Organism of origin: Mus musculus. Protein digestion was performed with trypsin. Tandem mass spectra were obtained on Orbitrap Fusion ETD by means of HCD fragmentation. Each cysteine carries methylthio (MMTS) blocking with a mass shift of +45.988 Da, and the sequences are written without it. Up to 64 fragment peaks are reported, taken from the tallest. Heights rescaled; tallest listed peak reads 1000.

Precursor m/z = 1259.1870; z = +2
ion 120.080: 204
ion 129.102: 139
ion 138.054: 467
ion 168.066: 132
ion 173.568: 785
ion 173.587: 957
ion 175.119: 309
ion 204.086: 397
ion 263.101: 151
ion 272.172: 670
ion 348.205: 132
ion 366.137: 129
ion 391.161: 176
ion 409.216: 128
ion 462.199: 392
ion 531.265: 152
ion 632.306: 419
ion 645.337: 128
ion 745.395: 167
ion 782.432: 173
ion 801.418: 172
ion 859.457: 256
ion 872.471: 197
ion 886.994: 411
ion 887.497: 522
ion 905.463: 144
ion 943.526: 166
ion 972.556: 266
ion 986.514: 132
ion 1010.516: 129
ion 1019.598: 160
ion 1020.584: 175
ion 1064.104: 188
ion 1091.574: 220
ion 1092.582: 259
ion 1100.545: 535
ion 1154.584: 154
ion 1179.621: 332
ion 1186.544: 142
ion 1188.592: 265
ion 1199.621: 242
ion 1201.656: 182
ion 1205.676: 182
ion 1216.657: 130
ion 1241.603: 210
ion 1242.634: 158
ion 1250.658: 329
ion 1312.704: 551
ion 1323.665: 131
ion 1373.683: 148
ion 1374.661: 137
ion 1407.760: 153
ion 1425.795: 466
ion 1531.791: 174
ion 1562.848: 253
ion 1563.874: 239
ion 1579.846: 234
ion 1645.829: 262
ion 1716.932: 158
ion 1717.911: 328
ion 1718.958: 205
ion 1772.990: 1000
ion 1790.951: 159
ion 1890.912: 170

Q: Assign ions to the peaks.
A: imm. F (120.080); y1 (175.119); b2 (263.101); y2 (272.172); PLH internal (348.205); b3 (391.161); b4 (462.199); b6 (632.306); y5 (645.337); b7 (745.395); y7 (801.418); y8 (872.471); y16 2+ (886.994); b17 2+ (887.497); y17 2+ (943.526); y9 (986.514); y19-H2O 2+ (1019.598); y20 2+ (1064.104); b10 (1092.582); y10 (1100.545); y11 (1199.621); y22 2+ (1201.656); b11 (1205.676); p-NH3 2+ (1250.658); y12 (1312.704); y13-H2O (1407.760); y13 (1425.795); y14 (1562.848); b16 (1716.932); y16 (1772.990)

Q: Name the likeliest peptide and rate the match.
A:
  DFQALGLPLHLLVNNAGVMLEPR (0.99)

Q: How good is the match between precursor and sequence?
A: With a calculated m/z of 1259.1860, the error comes to +0.8 ppm.